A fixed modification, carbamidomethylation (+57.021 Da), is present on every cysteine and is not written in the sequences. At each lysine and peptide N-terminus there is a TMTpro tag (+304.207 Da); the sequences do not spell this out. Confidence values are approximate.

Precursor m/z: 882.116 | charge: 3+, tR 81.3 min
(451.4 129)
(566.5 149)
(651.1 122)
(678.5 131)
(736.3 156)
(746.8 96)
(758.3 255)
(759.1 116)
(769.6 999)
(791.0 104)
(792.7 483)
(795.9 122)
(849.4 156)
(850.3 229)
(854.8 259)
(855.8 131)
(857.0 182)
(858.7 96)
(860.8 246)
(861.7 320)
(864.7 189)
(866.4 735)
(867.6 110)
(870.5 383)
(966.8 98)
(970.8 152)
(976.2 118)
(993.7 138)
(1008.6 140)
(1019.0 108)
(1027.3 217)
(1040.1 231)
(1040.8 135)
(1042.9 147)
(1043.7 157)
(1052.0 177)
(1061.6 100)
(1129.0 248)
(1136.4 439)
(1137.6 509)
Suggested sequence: HPSAVTACNLDLENLITDSNR
P(correct): 90%
PTMs: only the fixed ones
Chemical formula: C104[13C]7H183N31[15N]2O39S
Monoisotopic mass: 2643.3247 Da
Share of listed intensity explained: 16%
Backbone bonds with an ion: 6 of 20
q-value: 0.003
Protein's organism: Homo sapiens
Observed mass: 2643.326 Da
Order not fixed by the main ion series: H1-L10, N14-L15, T17-R21
What each peak is: b12²⁺ 792.7, b16²⁺ 1027.3, b13²⁺ 857.0, b11²⁺ 736.3, b15²⁺ 970.8, b10²⁺ 678.5, y9 1061.6

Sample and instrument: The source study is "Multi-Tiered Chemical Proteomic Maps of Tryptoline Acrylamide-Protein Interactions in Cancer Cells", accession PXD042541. The sample was obtained from Homo sapiens. Sample details: strain: Ramos; material: cells. Protein digestion was performed with trypsin. The technique used to fragment the peptides was CID. Expect fragment mass errors of up to 0.5 m/z.